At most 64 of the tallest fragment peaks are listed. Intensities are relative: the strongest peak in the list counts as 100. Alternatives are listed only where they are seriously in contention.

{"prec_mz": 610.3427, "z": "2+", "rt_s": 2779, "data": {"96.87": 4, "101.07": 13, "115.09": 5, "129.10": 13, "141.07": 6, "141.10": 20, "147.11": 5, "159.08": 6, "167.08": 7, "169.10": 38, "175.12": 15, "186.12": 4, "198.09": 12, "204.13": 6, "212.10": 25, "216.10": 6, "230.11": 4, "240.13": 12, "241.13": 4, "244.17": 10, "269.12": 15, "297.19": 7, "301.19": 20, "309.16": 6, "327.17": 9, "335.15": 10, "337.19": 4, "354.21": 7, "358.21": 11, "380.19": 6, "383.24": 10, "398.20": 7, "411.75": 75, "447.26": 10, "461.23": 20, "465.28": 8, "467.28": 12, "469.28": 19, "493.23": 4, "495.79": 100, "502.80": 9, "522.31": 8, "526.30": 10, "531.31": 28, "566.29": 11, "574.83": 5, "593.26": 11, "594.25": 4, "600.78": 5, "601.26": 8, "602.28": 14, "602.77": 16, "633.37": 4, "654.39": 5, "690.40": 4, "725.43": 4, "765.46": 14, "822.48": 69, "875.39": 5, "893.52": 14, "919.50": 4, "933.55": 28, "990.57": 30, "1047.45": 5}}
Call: ASAPAPAK(+57.02)PAPGK [medium]
Neutral mass: 1218.671 Da
Ions assigned: y10 2+ at 495.79, y8 2+ at 411.75, y8 at 822.48, int. AP at 169.10, y10 at 990.57, y11 2+ at 531.31, b3-H2O at 212.10, int. AP-CO at 141.10, y3 at 301.19, y5 at 469.28, y9 at 893.52, y1-H2O at 129.10, int. APA at 240.13, b7 at 566.29, y9 2+ at 447.26, b4 at 327.17, int. PAPAK(+57.02) at 522.31, y4-H2O at 354.21, b5 at 398.20, y2 at 204.13, b4-H2O at 309.16, b2-H2O at 141.07, b2 at 159.08, b5-H2O at 380.19, y1 at 147.11, y6 at 654.39, y12 2+ at 574.83, int. APAP at 337.19, b10 at 919.50, y2-H2O at 186.12, y7 at 725.43, b3 at 230.11

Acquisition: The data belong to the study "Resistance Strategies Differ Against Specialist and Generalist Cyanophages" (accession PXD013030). Recorded for this sample: organism: Synechococcus; treatment: cyanophage infection. Cleaved with trypsin. The peptide ions were fragmented by HCD; the mass spectrometer was Q Exactive.